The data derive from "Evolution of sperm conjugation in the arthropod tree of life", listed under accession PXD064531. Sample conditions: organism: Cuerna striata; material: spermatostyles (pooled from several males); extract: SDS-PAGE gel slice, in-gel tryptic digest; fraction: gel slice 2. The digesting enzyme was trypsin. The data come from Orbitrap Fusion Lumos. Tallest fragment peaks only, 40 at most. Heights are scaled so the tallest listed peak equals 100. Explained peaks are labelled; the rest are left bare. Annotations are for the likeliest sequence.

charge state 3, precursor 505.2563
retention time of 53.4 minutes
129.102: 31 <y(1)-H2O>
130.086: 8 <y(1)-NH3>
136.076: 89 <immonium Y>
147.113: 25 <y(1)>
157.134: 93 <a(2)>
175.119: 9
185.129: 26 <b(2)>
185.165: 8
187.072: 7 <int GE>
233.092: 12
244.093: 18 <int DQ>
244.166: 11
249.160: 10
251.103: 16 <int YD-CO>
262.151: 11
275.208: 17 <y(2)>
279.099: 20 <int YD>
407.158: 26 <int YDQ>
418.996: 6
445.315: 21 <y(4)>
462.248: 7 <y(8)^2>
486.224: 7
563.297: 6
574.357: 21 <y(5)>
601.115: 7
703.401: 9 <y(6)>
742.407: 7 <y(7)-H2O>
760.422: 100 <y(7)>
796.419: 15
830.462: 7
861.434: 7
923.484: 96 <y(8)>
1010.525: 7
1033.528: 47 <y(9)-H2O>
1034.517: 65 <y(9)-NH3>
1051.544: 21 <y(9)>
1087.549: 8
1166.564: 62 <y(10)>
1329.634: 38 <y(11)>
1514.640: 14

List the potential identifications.
1. ALYDQYGEEGLKK (99%)

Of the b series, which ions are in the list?
b2.